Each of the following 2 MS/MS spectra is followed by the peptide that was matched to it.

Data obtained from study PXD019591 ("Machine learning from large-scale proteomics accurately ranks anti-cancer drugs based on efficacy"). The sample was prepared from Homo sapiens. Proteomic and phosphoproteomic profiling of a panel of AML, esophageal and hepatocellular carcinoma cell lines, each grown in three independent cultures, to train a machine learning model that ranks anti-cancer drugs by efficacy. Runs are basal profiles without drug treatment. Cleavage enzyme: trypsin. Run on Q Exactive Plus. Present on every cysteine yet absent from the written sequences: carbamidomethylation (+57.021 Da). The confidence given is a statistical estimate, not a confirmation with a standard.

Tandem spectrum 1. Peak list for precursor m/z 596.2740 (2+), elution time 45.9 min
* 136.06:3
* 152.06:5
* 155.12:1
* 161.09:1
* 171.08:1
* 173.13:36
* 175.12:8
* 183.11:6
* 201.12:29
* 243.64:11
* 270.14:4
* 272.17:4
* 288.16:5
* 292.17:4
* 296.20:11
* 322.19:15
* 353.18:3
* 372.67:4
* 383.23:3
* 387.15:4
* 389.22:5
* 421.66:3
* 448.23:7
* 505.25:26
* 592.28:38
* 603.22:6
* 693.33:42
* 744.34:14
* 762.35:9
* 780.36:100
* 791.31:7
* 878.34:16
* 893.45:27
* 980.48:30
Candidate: ISISTSGGS[Phospho]FR - 0.99
Elemental formula: C47H79N14O20P | Calculated mass: 1190.5333 Da | Error: +0.2 ppm | Backbone bonds with an ion: 6 of 10 | Protein match: Keratin, type II cytoskeletal 5 (KRT5, P13647)
Fragment assignments: 173.13 is a2 | 175.12 is y1 | 183.11 is b2-H2O | 201.12 is b2 | 270.14 is internal SIS-H2O | 288.16 is internal SIS | 296.20 is b3-H2O | 322.19 is y2 | 383.23 is b4-H2O | 387.15 is y7-H2O 2+ | 448.23 is y4-H3PO4 | 505.25 is y5-H3PO4 | 592.28 is y6-H3PO4 | 603.22 is y5 | 693.33 is y7-H3PO4 | 780.36 is y8-H3PO4 | 791.31 is y7 | 878.34 is y8 | 893.45 is y9-H3PO4 | 980.48 is y10-H3PO4

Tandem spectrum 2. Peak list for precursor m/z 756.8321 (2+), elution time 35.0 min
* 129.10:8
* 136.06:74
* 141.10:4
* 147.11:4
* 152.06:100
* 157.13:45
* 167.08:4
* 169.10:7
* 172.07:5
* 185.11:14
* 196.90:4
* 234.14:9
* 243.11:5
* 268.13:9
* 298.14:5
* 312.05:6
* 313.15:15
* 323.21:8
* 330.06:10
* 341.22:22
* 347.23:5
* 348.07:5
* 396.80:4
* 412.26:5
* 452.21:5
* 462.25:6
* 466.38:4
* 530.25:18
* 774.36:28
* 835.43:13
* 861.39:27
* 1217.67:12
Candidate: AINGPTSAS[Phospho]GDDISK - 0.90; alternatively AINGPTS[Phospho]ASGDDISK - 0.05
The site of the modification is ambiguous.
Elemental formula: C58H98N17O28P | Calculated mass: 1511.6505 Da | Error: -0.6 ppm | Backbone bonds with an ion: 4 of 14 | Protein match: RNA-binding protein FXR1 (FXR1, P51114)
Fragment assignments (best match): 129.10 is y1-H2O | 147.11 is y1 | 157.13 is a2 | 234.14 is y2 | 347.23 is y3 | 462.25 is y4 | 530.25 is y11-H3PO4 2+ | 774.36 is y8-H3PO4 | 861.39 is y9-H3PO4